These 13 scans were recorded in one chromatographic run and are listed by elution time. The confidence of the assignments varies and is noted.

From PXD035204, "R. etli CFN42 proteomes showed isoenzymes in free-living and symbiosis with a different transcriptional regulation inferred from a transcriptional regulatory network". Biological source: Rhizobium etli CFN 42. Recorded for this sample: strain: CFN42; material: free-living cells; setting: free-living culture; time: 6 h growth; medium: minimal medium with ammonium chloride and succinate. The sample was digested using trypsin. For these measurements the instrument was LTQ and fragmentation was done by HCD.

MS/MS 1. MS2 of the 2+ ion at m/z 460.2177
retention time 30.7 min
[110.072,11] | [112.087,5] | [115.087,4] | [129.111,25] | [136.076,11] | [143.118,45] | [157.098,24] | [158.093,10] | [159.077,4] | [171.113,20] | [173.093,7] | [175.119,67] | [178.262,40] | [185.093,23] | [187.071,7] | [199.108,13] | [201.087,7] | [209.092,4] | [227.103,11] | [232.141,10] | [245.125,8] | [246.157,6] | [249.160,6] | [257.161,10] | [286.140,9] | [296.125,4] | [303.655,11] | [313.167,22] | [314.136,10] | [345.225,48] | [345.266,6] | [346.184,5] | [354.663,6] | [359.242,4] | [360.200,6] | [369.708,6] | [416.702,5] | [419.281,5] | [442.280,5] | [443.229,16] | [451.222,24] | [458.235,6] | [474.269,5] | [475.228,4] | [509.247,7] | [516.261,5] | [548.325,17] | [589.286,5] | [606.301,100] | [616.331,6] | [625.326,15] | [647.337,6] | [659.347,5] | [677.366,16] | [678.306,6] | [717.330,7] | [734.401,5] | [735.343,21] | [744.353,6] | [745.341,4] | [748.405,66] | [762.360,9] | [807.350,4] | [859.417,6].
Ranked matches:
#1 SPEPYNGR (0.99)
PTMs: none; Error: +1.4 ppm; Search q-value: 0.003; Observed mass: 918.421 Da; Termini: one end was not made by the enzyme
Peak identities: 112.087 imm. R-NH3; 136.076 imm. Y; 157.098 a2; 158.093 y1-NH3; 175.119 y1; 185.093 b2; 232.141 y2; 286.140 a3; 296.125 b3-H2O; 303.655 y5++; 314.136 b3; 346.184 y3; 416.702 y7++; 509.247 y4; 606.301 y5; 717.330 y6-H2O; 735.343 y6

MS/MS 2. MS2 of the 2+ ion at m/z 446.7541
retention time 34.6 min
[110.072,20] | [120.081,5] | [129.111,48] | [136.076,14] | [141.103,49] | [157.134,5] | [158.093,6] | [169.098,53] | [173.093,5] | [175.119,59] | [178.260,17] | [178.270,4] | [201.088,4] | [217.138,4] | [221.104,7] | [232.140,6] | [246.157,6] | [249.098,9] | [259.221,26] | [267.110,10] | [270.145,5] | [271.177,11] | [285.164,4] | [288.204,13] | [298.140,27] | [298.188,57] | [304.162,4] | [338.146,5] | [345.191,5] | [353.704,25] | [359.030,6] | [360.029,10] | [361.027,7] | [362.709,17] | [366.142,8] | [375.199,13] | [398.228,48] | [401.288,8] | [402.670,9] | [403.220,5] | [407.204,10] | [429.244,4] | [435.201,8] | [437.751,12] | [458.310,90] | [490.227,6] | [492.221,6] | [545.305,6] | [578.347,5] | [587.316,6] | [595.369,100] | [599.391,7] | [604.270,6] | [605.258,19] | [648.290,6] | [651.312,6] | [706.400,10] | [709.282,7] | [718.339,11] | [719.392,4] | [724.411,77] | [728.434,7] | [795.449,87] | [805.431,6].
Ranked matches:
#1 PAEHGILR (0.99)
PTMs: none; Error: +1.1 ppm; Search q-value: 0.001; Observed mass: 891.494 Da
Peak identities: 110.072 imm. H; 141.103 a2; 158.093 y1-NH3; 169.098 b2; 173.093 internal-AE-CO; 175.119 y1; 201.088 internal-AE; 249.098 internal-EH-H2O; 267.110 internal-EH; 270.145 a3; 271.177 y2-NH3; 288.204 y2; 298.140 b3; 298.188 y5++; 338.146 internal-AEH; 353.704 y6-H2O++; 362.709 y6++; 398.228 y7++; 401.288 y3; 407.204 a4; 435.201 b4; 437.751 p-H2O++; 458.310 y4; 492.221 b5; 578.347 y5-NH3; 595.369 y5; 706.400 y6-H2O; 724.411 y6; 795.449 y7

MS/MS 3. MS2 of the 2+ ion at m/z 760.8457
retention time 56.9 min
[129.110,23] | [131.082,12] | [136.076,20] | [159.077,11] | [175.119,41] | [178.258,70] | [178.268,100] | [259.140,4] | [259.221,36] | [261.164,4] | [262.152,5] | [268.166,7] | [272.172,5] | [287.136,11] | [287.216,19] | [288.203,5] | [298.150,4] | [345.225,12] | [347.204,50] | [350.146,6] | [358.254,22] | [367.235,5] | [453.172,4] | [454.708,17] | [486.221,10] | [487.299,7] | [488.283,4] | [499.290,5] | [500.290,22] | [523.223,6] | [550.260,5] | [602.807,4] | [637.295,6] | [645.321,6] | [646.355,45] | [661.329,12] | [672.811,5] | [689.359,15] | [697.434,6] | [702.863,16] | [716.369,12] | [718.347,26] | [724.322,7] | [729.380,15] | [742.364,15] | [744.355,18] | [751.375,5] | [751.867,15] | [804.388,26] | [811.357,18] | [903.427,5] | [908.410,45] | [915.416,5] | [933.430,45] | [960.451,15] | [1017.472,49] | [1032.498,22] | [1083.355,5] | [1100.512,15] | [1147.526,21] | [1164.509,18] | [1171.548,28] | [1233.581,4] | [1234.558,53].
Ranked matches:
#1 SAQSDVEN[Deamidated]SDAQLR (0.99)
PTMs: deamidation on N8; Error: +1.2 ppm; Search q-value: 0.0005; Observed mass: 1519.677 Da
Peak identities: 131.082 a2; 159.077 b2; 175.119 y1; 259.140 a3; 287.136 b3; 288.203 y2; 487.299 y4; 672.811 y12-H2O++; 689.359 y6; 804.388 y7; 915.416 y8-H2O; 933.430 y8; 1032.498 y9; 1147.526 y10; 1234.558 y11

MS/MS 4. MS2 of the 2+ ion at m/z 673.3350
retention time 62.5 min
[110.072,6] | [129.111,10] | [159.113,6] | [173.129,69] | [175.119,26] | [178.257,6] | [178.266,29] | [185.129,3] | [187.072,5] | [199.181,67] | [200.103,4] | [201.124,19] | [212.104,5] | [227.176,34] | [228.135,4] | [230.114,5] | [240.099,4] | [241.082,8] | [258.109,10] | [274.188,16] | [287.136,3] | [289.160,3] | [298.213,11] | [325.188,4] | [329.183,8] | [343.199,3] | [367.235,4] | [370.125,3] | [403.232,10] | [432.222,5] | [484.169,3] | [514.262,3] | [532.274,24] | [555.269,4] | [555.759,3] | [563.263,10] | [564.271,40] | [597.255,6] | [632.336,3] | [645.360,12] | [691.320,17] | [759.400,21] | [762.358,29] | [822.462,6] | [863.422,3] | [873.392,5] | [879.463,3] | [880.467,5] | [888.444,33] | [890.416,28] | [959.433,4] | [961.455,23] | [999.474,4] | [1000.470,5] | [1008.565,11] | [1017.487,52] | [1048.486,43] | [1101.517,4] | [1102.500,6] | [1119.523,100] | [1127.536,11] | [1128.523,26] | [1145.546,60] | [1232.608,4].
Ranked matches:
#1 TVQEENLEEVR (0.99)
PTMs: none; Error: +2.5 ppm; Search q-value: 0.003; Observed mass: 1344.655 Da; Termini: one end was not made by the enzyme
Peak identities: 173.129 a2; 175.119 y1; 201.124 b2; 228.135 internal-VQ; 230.114 internal-QE-CO; 240.099 internal-QE-H2O; 258.109 internal-QE; 274.188 y2; 329.183 b3; 403.232 y3; 514.262 y4-H2O; 532.274 y4; 564.271 y9-H2O++; 645.360 y5; 759.400 y6; 888.444 y7; 999.474 y8-H2O; 1000.470 y8-H2O iso1; 1017.487 y8; 1127.536 y9-H2O; 1128.523 y9-NH3; 1145.546 y9

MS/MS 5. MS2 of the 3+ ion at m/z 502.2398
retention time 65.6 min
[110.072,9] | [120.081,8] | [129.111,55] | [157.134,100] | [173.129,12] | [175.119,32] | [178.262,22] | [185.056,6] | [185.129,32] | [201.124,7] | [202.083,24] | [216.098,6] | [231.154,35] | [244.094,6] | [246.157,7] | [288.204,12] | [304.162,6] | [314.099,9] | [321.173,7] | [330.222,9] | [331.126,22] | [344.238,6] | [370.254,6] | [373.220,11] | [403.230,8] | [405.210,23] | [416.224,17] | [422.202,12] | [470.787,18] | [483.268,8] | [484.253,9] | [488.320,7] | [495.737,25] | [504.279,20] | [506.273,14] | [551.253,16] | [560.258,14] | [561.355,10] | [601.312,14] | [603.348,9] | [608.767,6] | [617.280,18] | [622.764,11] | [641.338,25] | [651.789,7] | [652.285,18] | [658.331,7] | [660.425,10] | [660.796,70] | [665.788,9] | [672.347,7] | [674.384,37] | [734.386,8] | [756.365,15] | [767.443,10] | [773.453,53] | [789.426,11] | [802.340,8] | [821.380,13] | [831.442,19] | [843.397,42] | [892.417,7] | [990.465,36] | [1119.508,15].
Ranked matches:
#1 ALSNEFSDHVTER (0.99)
PTMs: none; Error: +1.5 ppm; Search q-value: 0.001; Observed mass: 1503.698 Da; Termini: one end was not made by the enzyme
Peak identities: 110.072 imm. H; 120.081 imm. F; 157.134 a2; 173.129 internal-LS-CO; 175.119 y1; 185.129 b2; 201.124 internal-LS; 202.083 internal-SN; 216.098 internal-NE-CO; 244.094 internal-NE; 304.162 y2; 321.173 y5++; 331.126 internal-SNE; 405.210 y3; 422.202 y7++; 495.737 y8++; 504.279 y4; 551.253 y9-H2O++; 560.258 y9++; 608.767 y10-NH3++; 617.280 y10++; 641.338 y5; 651.789 y11-H2O++; 652.285 y11-NH3++; 660.796 y11++; 756.365 y6; 843.397 y7; 990.465 y8; 1119.508 y9

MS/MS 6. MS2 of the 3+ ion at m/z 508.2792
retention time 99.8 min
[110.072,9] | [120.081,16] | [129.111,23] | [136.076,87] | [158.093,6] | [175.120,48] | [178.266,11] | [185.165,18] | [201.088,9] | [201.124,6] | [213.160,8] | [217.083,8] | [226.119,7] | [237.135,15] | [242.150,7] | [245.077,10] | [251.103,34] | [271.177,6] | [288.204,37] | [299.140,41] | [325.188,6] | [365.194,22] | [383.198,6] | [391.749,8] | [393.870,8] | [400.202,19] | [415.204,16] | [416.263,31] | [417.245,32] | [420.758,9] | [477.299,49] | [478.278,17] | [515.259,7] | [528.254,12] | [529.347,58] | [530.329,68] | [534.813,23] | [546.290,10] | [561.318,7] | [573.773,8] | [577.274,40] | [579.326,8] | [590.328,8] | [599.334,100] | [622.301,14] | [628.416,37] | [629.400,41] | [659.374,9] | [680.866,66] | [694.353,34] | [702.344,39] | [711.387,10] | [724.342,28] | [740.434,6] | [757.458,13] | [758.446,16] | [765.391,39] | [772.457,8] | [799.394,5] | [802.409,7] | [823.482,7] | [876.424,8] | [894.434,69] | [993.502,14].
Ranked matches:
#1 VHQLTDAEVLQ[Deamidated]IR (0.95)
PTMs: deamidation on Q11; Error: +0.4 ppm; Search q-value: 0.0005; Observed mass: 1521.816 Da
Peak identities: 110.072 imm. H; 158.093 y1-NH3; 175.120 y1; 237.135 b2; 271.177 y2-NH3; 288.204 y2; 365.194 b3; 383.198 b7++; 417.245 y3; 478.278 b4; 530.329 y4; 561.318 b5-H2O; 579.326 b5; 629.400 y5; 694.353 b6; 740.434 y6-H2O; 758.446 y6; 765.391 b7; 876.424 b8-H2O; 894.434 b8; 993.502 b9

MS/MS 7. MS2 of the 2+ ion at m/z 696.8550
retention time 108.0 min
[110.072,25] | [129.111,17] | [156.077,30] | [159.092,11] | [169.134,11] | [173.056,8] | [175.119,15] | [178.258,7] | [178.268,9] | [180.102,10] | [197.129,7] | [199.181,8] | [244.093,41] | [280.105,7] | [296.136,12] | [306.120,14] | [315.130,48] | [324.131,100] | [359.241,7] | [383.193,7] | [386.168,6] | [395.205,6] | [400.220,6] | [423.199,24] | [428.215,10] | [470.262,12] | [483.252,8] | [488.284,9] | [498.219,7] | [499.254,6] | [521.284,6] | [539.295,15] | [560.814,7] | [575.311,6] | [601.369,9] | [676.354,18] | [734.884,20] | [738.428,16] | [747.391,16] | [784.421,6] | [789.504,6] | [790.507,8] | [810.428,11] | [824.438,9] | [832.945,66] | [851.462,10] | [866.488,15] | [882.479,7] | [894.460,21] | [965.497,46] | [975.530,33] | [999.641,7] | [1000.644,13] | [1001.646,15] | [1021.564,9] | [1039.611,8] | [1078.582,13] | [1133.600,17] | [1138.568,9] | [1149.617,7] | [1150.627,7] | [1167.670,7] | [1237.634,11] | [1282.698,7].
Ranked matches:
#1 DGAAIAFAHGLNVH (0.99)
PTMs: none; Error: +0.6 ppm; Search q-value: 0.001; Observed mass: 1391.695 Da; Termini: one end was not made by the enzyme
Peak identities: 110.072 imm. H; 156.077 y1; 173.056 b2; 244.093 b3; 315.130 b4; 400.220 a5; 428.215 b5; 483.252 y9++; 499.254 b6; 539.295 y5; 575.311 y11++; 676.354 y6; 747.391 y7; 894.460 y8; 965.497 y9; 1078.582 y10; 1138.568 b12; 1149.617 y11; 1150.627 y11 iso1; 1237.634 b13

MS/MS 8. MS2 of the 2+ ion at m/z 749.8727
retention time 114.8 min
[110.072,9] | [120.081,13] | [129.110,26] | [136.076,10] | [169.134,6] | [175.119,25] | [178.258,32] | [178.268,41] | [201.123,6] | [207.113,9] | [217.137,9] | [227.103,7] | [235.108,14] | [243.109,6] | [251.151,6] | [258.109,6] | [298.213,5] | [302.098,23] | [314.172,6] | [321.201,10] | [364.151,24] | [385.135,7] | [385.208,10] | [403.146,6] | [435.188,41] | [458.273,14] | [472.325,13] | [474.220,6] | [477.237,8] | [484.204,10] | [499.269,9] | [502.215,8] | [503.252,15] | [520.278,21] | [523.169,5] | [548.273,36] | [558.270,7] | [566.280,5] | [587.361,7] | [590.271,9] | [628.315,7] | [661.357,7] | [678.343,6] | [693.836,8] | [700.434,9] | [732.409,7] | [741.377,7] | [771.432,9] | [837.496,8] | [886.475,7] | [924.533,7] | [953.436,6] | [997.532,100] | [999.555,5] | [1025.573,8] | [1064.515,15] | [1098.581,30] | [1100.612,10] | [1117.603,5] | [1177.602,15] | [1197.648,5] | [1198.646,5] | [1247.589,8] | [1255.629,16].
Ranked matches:
#1 N[Deamidated]GEVTPEALEPVSR (0.85)
PTMs: deamidation on N1; Error: -0.2 ppm; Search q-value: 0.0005; Observed mass: 1497.731 Da
Peak identities: 175.119 y1; 302.098 b3; 314.172 internal-EAL; 458.273 y4; 474.220 a5; 484.204 b5-H2O; 499.269 y9++; 502.215 b5; 771.432 y7; 997.532 y9; 1098.581 y10; 1197.648 y11; 1198.646 y11 iso1

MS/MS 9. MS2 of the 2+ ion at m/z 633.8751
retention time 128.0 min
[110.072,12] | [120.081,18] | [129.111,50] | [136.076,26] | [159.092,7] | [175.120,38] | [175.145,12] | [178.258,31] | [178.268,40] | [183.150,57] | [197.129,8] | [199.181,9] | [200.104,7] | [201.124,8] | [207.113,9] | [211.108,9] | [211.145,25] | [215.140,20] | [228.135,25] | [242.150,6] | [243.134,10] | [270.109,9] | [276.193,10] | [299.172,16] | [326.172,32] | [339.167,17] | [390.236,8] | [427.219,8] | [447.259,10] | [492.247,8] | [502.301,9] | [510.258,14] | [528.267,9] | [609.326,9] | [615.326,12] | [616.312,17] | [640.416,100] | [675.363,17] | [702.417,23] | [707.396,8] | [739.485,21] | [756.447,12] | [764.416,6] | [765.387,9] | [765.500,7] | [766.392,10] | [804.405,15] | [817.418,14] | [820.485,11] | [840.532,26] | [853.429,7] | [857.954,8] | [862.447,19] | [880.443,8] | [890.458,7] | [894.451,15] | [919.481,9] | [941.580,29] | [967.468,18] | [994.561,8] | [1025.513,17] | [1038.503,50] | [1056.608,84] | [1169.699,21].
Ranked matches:
#1 PLDTTVPALAIR (0.99)
PTMs: none; Error: +1.0 ppm; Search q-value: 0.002; Observed mass: 1265.736 Da
Peak identities: 175.120 y1; 183.150 a2; 211.145 b2; 326.172 b3; 427.219 b4; 510.258 b5-H2O; 528.267 b5; 609.326 b6-H2O; 640.416 y6; 739.485 y7; 840.532 y8; 941.580 y9; 1056.608 y10; 1169.699 y11

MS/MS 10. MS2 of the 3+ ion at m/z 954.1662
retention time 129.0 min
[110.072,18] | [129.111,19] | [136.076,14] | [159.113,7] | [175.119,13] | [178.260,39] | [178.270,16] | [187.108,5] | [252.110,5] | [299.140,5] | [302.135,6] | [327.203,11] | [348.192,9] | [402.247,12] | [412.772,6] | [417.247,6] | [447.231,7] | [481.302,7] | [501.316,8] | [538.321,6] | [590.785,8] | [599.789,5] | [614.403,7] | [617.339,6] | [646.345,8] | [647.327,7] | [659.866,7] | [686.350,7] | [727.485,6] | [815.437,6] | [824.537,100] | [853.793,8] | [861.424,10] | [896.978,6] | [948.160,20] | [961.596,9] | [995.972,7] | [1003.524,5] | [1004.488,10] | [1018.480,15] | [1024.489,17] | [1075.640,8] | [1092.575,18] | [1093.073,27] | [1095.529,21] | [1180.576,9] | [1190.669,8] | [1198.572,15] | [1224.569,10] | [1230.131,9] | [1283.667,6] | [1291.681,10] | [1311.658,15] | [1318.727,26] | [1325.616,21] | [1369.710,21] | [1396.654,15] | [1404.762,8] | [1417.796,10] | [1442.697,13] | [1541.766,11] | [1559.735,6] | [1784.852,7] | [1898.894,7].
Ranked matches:
#1 SVDVERPQGETIMVGADNHPLLVLNR isolated at M+1 (0.99)
PTMs: none; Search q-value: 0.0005; Observed mass: 2859.477 Da (M+1 peak)
Peak identities: 110.072 imm. H; 159.113 a2; 175.119 y1; 187.108 b2; 252.110 internal-NH; 302.135 b3; 327.203 internal-VLN; 402.247 y3; 412.772 y7++; 447.231 b8-H2O++; 481.302 y8++; 501.316 y4; 538.321 y9++; 590.785 b11-H2O++; 599.789 b11++; 614.403 y5; 647.327 b12-H2O++; 659.866 y12++; 686.350 b6; 727.485 y6; 824.537 y7; 948.160 p-NH3+++; 961.596 y8; 1018.480 b19++; 1075.640 y9; 1190.669 y10; 1198.572 b11; 1283.667 a12; 1311.658 b12; 1318.727 y12; 1417.796 y13; 1442.697 b13; 1541.766 b14; 1784.852 b17; 1898.894 b18

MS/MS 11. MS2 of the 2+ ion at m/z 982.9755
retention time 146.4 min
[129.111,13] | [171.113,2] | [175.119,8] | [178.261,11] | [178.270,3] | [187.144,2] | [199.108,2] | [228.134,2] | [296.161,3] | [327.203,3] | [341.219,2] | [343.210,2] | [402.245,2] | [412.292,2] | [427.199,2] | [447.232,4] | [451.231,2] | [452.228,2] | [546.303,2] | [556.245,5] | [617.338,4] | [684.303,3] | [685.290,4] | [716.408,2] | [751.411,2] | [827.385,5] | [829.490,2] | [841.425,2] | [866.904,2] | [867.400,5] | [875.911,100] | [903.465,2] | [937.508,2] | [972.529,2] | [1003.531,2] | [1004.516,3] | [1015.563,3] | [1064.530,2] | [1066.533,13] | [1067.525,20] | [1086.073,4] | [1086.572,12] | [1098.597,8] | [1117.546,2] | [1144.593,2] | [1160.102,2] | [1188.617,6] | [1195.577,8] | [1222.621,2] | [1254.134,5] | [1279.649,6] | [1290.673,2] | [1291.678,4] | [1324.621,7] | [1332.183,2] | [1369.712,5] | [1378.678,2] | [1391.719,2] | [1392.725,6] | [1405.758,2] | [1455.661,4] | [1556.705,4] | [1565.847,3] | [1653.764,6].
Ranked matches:
#1 LTPPTMEQ[Deamidated]PQYNIFER (0.65)
#2 LTPPTMEQPQ[Deamidated]YNIFER (0.25)
Observed mass: 1963.936 Da
Peak identities for the first candidate: 171.113 internal-TP-CO; 175.119 y1; 187.144 a2; 199.108 internal-TP; 228.134 internal-NI; 296.161 internal-TPP; 427.199 internal-PPTM; 451.231 y3; 546.303 y4-H2O; 556.245 internal-PPTME; 685.290 internal-PPTMEQ[Deamidated]; 827.385 y13++; 841.425 y6; 866.904 y14-H2O++; 867.400 y14-NH3++; 875.911 y14++; 1066.533 y8; 1195.577 y9; 1324.621 y10; 1455.661 y11; 1556.705 y12; 1653.764 y13

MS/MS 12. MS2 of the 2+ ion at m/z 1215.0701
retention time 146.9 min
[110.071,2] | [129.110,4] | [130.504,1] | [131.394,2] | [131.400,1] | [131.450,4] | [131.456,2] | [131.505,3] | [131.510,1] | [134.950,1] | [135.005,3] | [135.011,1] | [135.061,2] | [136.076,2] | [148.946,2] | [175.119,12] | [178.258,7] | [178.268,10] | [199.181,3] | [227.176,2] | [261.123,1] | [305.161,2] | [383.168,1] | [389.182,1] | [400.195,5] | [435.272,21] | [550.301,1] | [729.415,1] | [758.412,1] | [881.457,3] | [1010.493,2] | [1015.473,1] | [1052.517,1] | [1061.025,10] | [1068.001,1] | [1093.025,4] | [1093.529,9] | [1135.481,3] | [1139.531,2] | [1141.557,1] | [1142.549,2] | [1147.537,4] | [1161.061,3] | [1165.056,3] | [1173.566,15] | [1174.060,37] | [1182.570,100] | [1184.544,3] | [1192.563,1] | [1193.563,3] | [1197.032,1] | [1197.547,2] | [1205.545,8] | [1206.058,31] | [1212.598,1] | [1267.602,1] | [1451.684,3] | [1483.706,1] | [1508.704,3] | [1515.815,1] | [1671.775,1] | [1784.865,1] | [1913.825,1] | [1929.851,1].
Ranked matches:
#1 QDRPM[Oxidation]LYGPTNEEMVTDIFR isolated at M+1 (0.99)
PTMs: oxidation on M5; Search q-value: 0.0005; Observed mass: 2428.126 Da (M+1 peak)
Peak identities: 136.076 imm. Y; 175.119 y1; 305.161 y2-NH3; 383.168 b3-NH3; 400.195 b3; 435.272 y3; 550.301 y4; 881.457 y7; 1010.493 y8; 1061.025 y18-CH4SO++; 1093.025 y18++; 1093.529 y18++ iso1; 1139.531 y9; 1182.570 p-CH4SO++; 1206.058 p-NH3++; 1451.684 y12; 1508.704 y13; 1671.775 y14; 1784.865 y15

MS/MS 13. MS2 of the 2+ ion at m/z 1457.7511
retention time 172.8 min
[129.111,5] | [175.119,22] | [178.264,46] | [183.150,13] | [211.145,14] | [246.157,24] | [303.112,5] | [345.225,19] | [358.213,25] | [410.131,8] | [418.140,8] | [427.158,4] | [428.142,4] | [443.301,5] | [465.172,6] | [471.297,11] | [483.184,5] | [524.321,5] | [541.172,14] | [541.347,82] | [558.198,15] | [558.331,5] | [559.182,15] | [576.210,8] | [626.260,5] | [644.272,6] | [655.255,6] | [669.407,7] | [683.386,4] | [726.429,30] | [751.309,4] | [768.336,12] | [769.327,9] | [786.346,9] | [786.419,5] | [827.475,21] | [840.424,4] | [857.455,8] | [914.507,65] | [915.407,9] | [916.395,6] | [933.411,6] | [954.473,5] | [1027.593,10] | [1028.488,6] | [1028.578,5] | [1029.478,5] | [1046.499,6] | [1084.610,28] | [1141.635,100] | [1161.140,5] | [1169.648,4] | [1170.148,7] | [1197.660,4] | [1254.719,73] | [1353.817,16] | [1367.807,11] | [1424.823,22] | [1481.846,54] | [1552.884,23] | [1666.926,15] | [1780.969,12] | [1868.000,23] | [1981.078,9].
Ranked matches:
#1 MGNDGTPIFLSNNAGGILGGISTGQPVVAR isolated at M+1 (0.98)
PTMs: none; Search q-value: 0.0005; Observed mass: 2913.488 Da (M+1 peak)
Peak identities: 175.119 y1; 183.150 internal-PI-CO; 211.145 internal-PI; 246.157 y2; 303.112 b3; 345.225 y3; 358.213 internal-PIF; 418.140 b4; 471.297 internal-PIFL; 524.321 y5-NH3; 541.347 y5; 558.198 b6-H2O; 558.331 internal-PIFLS; 559.182 b6-NH3; 576.210 b6; 655.255 b7-H2O; 669.407 y6; 726.429 y7; 768.336 b8-H2O; 769.327 b8-NH3; 786.346 b8; 827.475 y8; 914.507 y9; 915.407 b9-H2O; 916.395 b9-NH3; 933.411 b9; 1027.593 y10; 1028.488 b10-H2O; 1029.478 b10-NH3; 1046.499 b10; 1084.610 y11; 1141.635 y12; 1161.140 y24-NH3++; 1169.648 y24++; 1170.148 y24++ iso1; 1254.719 y13; 1367.807 y14; 1424.823 y15; 1481.846 y16; 1552.884 y17; 1666.926 y18; 1780.969 y19; 1868.000 y20; 1981.078 y21